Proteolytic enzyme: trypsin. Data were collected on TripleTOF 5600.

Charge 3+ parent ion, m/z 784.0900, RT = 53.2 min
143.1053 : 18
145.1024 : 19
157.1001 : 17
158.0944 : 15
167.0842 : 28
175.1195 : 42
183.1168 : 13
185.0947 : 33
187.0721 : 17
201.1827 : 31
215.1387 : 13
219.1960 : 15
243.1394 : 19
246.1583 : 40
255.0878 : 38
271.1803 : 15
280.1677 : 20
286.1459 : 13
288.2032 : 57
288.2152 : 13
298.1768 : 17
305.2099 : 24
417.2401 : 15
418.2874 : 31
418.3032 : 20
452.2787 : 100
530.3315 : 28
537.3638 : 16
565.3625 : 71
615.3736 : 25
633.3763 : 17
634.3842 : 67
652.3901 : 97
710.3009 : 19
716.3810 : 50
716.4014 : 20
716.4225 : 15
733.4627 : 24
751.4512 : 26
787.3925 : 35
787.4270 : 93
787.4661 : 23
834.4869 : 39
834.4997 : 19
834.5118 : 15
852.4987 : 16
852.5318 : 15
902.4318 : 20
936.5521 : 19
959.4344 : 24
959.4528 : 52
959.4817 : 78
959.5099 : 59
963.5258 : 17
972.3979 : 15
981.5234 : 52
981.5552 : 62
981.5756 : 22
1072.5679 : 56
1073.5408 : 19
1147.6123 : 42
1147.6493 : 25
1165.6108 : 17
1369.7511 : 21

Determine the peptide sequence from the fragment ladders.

Precursor neutral mass is 2349.248 Da (m/z 784.0900, charge state 3+).

y series, C-terminal end first, starting from the mass of water plus a proton (19.018):
y1 175.1195: +156.1017 = R
y2 288.2032: +113.0837 = L/I
y3 417.2401: +129.0369 = E
y4 530.3315: +113.0914 = L/I
y(n) 716.4014: +186.0699 = a gap, perhaps W, or A + D, or E + G
y(n) 787.4270: +71.0256 = A
y(n) 959.4817: +172.0547 = a gap, perhaps D + G
y(n) 1072.5679: +113.0862 = L/I
y(n) 1369.7511: +297.1832 = an unread stretch
MH+ exceeds the last y ion by 980.50, corresponding to an unread stretch

b series, read from the N-terminus, beginning at a proton (1.007):
b1 452.2787: +451.2714 = F with the terminal +304.21
b2 565.3625: +113.0838 = L/I
b3 652.3901: +87.0276 = S
b4 751.4512: +99.0611 = V
b5 852.4987: +101.0475 = T
b6 981.5552: +129.0565 = E

What the steps support is (+304.21)-FLSVTE[297.1832 Da]L[172.0547 Da]A[186.0699 Da]LELR; they leave the rest open. Read L as L or I.

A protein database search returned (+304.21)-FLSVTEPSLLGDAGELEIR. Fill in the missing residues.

The gap of 297.1832 is PSL, calculated 297.169.
The gap of 172.0547 is GD, calculated 172.048.
The gap of 186.0699 is GE, calculated 186.064.
Calculated mass 2349.273 Da; observed 2349.248 Da.

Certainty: high
Fragment matches: y1-NH3 158.09 | y1 175.12 | internal DA 187.07 | y2-NH3 271.18 | internal PSL-H2O 280.17 | y2 288.20 | internal PSL 298.18 | tag ion 305.21 | y3 417.24 | b1 452.28 | y4 530.33 | a2 537.36 | b2 565.36 | b3-H2O 634.38 | b3 652.39 | y6 716.40 | b4-H2O 733.46 | b4 751.45 | y7 787.43 | b5-H2O 834.50 | b5 852.50 | y9 959.48 | b6 981.56 | y10 1072.57 | b8-H2O 1147.61 | y13 1369.75